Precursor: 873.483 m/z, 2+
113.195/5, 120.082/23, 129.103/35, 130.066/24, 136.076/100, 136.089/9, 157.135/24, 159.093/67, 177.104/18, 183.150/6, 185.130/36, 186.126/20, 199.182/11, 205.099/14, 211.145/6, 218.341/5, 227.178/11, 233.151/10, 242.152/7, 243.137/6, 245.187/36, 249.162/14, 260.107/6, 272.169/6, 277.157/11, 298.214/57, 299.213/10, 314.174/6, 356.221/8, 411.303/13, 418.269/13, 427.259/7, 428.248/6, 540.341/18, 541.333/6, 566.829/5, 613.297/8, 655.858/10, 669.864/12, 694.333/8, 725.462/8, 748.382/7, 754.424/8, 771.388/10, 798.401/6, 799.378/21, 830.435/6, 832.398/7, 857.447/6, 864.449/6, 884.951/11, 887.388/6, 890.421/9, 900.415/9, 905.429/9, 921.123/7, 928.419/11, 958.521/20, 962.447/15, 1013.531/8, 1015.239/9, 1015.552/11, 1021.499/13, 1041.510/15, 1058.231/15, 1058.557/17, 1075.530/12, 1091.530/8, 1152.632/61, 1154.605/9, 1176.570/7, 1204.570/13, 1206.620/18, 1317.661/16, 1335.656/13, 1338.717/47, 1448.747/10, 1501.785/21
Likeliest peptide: AIILEGKPAGSDWYLL (0.99)
Modified residues: none | Formula: C83H128N18O23 | Monoisotopic mass: 1744.9400 Da | Source protein: Aldehyde:ferredoxin oxidoreductase (SAMN02745219_01163, A0A1M6EA57) | Specificity: one end was not made by the enzyme
Peak identities: 136.08 immonium Y | 157.14 a2 | 159.09 immonium W | 185.13 b2 | 186.13 internal-GK | 227.18 y2-H2O | 243.14 internal-LE | 245.19 y2 | 249.16 internal-YL-CO | 277.16 internal-YL | 298.21 b3 | 356.22 internal-ILE | 411.30 b4 | 540.34 b5 | 669.86 b13++ | 725.46 b7 | 1021.50 y9 | 1152.63 b12 | 1206.62 y11 | 1317.66 y12-H2O | 1335.66 y12 | 1338.72 b13 | 1448.75 y13 | 1501.79 b14

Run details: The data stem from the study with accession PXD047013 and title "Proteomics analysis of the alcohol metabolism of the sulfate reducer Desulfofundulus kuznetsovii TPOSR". Sample organism: Desulfofundulus sp. TPOSR. Sample conditions: strain: TPOSR (DSM 110707); genome: GCF_011393055.1; material: cells; treatment: methanol (20 mM) as electron donor; time: mid-exponential phase. The protease used was trypsin. MS instrument: Orbitrap Exploris 480 | fragmentation: HCD.